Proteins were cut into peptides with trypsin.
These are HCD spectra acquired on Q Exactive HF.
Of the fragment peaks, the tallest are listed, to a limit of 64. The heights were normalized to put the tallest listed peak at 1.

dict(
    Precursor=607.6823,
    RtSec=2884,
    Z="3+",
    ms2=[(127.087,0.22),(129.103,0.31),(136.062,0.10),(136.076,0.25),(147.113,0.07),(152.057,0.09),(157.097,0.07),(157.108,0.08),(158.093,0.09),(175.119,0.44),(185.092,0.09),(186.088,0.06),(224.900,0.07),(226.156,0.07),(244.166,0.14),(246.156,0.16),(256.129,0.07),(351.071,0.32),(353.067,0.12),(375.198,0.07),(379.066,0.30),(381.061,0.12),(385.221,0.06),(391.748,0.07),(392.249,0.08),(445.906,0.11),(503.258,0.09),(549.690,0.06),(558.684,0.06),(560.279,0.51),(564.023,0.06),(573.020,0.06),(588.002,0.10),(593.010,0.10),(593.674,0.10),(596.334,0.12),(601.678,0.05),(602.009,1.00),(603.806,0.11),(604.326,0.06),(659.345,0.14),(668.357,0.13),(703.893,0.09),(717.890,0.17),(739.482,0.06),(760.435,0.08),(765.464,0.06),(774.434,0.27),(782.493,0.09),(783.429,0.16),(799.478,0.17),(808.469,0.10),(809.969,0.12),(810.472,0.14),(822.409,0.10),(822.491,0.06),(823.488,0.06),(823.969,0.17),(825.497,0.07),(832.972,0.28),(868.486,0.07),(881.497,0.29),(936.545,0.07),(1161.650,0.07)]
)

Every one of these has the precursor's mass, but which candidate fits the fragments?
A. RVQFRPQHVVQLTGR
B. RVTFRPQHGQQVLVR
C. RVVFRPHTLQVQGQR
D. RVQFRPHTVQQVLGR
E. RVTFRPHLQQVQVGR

Answer: B
Totals of matched b and y ions: 4 for A, 10 for B, 4 for C, 5 for D and 5 for E.

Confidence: 99%
Peak assignments: 175.12 y1; 799.48 y7; 936.55 y8; 1161.65 y10; 832.97 y14++; 604.33 b10++; 668.36 b11++; 717.89 b12++; 774.43 b13++; 823.97 b14++; 157.11 y1-H2O; 158.09 y1-NH3; 868.49 b7-NH3; 659.35 b11-H2O++; 601.68 precursor-H2O+++; 602.01 precursor-NH3+++